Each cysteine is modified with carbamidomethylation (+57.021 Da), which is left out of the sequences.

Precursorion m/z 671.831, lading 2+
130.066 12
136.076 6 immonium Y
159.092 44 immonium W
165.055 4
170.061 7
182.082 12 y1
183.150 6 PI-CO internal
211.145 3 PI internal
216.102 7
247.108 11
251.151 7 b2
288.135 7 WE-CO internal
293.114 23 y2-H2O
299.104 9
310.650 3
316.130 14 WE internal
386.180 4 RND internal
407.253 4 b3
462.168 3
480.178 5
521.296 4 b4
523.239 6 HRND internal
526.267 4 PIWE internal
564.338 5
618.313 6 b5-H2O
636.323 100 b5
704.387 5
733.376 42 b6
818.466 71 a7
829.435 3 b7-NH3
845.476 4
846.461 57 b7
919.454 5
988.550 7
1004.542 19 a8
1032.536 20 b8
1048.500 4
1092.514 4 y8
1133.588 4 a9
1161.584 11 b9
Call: LHRNDPIWEY (secure, 99%)
Calculated monoisotopic mass: 1341.6466 Da | Species: Caenorhabditis elegans | Residues whose order the peaks leave open: L1-H2

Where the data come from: The sample was prepared from Caenorhabditis elegans. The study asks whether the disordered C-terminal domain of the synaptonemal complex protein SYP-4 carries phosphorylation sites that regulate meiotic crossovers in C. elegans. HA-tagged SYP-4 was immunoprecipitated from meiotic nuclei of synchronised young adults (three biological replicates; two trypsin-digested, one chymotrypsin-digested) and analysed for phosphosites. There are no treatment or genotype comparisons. The sample: strain: syp-4::ha(ie29); gfp::cosa-1(meIs8); genotype: HA-tagged SYP-4, GFP-tagged COSA-1; material: meiotic nuclei from germline; time: young adult (48 hours after L1); medium: peptone-enriched nematode growth medium with E. coli OP50; treatment: bait: anti-HA antibody (SYP-4::HA); extract: anti-HA immunoprecipitation, in-gel digestion. Digestion protease: chymotrypsin.